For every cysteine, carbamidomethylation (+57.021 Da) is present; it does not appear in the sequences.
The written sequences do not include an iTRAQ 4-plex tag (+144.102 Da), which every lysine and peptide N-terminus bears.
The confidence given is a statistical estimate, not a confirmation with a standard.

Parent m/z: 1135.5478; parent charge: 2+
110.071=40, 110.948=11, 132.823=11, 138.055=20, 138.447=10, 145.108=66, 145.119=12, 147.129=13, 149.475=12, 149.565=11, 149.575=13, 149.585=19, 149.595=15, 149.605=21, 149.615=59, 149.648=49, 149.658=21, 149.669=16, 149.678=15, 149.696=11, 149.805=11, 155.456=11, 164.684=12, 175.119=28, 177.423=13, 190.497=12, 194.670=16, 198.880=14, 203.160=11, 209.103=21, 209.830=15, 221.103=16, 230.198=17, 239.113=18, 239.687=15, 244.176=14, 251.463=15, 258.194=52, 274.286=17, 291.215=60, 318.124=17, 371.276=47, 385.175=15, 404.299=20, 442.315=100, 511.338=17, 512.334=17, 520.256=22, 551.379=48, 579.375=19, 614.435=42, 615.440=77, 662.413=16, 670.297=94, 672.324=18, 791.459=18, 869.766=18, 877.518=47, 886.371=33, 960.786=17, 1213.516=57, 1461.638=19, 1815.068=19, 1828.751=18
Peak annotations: 175.119 -> y1 | 670.297 -> y5 | 886.371 -> y7 | 1213.516 -> y10 | 1461.638 -> y12 | 258.194 -> b1 | 371.276 -> b2 | 442.315 -> b3 | 579.375 -> b4 | 318.124 -> y2-NH3 | 662.413 -> b5-H2O | 791.459 -> b6-H2O | 230.198 -> a1 | 551.379 -> a4 | 110.071 -> immonium H | 145.108 -> whole tag
First choice: ILAHTEFTPTETDTYACR - near certain
Elemental formula: C96[13C]3H152N25[15N]O33S | Precursor mass error: +0.2 ppm | Intensity explained: 41% | Observed mass: 2269.081 Da

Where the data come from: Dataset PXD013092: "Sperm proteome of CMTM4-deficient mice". Material from Mus musculus was analysed. The proteins underwent trypsin digestion. The spectra were recorded on Q Exactive.